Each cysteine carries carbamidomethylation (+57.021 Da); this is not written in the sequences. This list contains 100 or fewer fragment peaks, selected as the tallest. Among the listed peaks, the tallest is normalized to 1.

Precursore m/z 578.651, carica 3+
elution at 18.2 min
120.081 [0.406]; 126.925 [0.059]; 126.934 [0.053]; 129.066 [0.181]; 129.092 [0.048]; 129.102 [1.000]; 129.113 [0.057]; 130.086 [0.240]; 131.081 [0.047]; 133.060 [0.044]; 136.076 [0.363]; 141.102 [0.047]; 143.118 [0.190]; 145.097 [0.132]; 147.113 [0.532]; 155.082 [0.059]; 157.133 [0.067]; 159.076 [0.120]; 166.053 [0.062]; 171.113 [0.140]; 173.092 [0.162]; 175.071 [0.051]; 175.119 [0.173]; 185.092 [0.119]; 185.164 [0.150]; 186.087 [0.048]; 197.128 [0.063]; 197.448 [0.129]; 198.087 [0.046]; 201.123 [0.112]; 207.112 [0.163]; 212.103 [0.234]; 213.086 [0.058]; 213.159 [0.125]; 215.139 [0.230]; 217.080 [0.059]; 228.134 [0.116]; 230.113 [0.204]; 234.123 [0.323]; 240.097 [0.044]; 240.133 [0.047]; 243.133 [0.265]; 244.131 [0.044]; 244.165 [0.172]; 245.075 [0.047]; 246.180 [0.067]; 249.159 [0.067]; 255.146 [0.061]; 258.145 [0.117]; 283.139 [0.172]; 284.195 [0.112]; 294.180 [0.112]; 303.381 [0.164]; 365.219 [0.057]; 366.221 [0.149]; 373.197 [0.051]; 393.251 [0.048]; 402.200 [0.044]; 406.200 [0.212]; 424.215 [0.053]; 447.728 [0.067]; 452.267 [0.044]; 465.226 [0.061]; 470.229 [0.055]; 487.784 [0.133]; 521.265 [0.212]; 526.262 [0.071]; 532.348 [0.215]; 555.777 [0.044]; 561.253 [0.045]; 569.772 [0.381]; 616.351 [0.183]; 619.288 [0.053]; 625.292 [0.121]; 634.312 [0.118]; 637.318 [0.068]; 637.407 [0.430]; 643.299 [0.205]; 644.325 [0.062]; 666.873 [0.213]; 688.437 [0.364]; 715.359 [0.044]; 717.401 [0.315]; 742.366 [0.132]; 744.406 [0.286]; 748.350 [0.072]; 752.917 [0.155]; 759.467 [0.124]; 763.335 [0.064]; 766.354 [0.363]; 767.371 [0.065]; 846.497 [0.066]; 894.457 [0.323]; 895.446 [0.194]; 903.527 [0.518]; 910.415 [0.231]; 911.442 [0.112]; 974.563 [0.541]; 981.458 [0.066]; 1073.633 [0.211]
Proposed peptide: GATATTSAVAGSAGVGSLKK
Confidence in the match: 99%
Other candidates: none close
PTMs: none
Elemental formula: C72H128N22O27
Bonds covered: 13 of 19
Residues the ladder does not order: G1-A2, S7-A8, G14-V15, G16-K19
Interpreted peaks: 129.066 = b2 | 129.102 = y1-H2O | 130.086 = y1-NH3 | 147.113 = y1 | 212.103 = b3-H2O | 228.134 = internal-VAG | 230.113 = b3 | 240.133 = internal-SAV-H2O | 244.131 = internal-ATA | 258.145 = internal-SAV | 283.139 = b4-H2O | 402.200 = b5 | 452.267 = y10++ | 487.784 = y11++ | 532.348 = y5 | 616.351 = y14++ | 643.299 = b8-H2O | 666.873 = y15++ | 688.437 = y7 | 717.401 = y16++ | 742.366 = b9-H2O | 744.406 = y17-NH3++ | 752.917 = y17++ | 759.467 = y8 | 846.497 = y9 | 903.527 = y10 | 974.563 = y11 | 1073.633 = y12

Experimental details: Digestion was done with trypsin. Fragmentation = HCD.